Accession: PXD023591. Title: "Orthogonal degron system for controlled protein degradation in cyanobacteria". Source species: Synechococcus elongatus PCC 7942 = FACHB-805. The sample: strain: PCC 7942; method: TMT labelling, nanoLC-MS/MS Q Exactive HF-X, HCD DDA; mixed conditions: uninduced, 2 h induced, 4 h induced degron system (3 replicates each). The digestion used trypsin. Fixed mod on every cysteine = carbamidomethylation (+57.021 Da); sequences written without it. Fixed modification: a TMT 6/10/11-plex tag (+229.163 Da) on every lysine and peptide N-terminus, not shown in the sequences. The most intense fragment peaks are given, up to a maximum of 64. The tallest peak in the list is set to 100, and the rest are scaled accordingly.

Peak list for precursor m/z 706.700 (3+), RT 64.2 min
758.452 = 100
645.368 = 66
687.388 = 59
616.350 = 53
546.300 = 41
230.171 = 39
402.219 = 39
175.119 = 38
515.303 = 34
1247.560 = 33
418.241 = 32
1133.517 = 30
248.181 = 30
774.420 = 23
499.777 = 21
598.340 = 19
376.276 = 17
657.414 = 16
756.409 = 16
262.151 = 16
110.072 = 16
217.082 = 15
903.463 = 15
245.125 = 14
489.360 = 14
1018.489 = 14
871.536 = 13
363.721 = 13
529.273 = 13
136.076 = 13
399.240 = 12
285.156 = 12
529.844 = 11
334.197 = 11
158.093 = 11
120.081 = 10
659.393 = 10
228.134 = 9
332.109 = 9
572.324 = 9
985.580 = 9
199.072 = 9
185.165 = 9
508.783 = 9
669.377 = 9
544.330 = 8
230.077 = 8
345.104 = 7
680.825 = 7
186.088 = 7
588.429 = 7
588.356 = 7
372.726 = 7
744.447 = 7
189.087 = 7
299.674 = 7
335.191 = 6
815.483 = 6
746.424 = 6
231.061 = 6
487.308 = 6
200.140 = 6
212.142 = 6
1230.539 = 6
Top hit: GDLTASEDDNILVQGVSR
Probability correct: 99%
Formula: C85[13C]4H149N24[15N]O34 | Intensity explained: 76% | Bond coverage: 15 of 17 | Protein's organism: Synechococcus elongatus | Neutral mass: 2117.078 Da | Residues the ladder does not order: G1-D2, G15-V16
Interpreted peaks:
758.452 = 100 "y7"
645.368 = 66 "y6"
687.388 = 59 "b5"
616.350 = 53 "b4"
546.300 = 41 "y5"
230.171 = 39 "tag ion"
402.219 = 39 "b2"
175.119 = 38 "y1"
515.303 = 34 "b3"
1247.560 = 33 "b10"
418.241 = 32 "y4"
1133.517 = 30 "b9"
248.181 = 30 "unknown"
774.420 = 23 "b6"
499.777 = 21 "unknown"
598.340 = 19 "b4-H2O"
376.276 = 17 "unknown"
657.414 = 16 "unknown"
756.409 = 16 "b6-H2O"
262.151 = 16 "y2"
110.072 = 16 "unknown"
217.082 = 15 "SE internal"
903.463 = 15 "b7"
245.125 = 14 "y2-NH3"
489.360 = 14 "unknown"
1018.489 = 14 "b8"
871.536 = 13 "y8"
363.721 = 13 "unknown"
529.273 = 13 "y5-NH3"
136.076 = 13 "unknown"
399.240 = 12 "unknown"
285.156 = 12 "VQG internal"
529.844 = 11 "unknown"
334.197 = 11 "unknown"
158.093 = 11 "y1-NH3"
120.081 = 10 "unknown"
659.393 = 10 "a5"
228.134 = 9 "NI internal"
332.109 = 9 "SED internal"
572.324 = 9 "unknown"
985.580 = 9 "y9"
199.072 = 9 "SE-H2O internal"
185.165 = 9 "unknown"
508.783 = 9 "unknown"
669.377 = 9 "b5-H2O"
544.330 = 8 "unknown"
230.077 = 8 "DN internal"
345.104 = 7 "DDN internal"
680.825 = 7 "unknown"
186.088 = 7 "QG internal"
588.429 = 7 "unknown"
588.356 = 7 "a4"
372.726 = 7 "unknown"
744.447 = 7 "unknown"
189.087 = 7 "SE-CO internal"
299.674 = 7 "unknown"
335.191 = 6 "unknown"
815.483 = 6 "unknown"
746.424 = 6 "a6"
231.061 = 6 "DD internal"
487.308 = 6 "a3"
200.140 = 6 "NI-CO internal"
212.142 = 6 "unknown"
1230.539 = 6 "b10-NH3"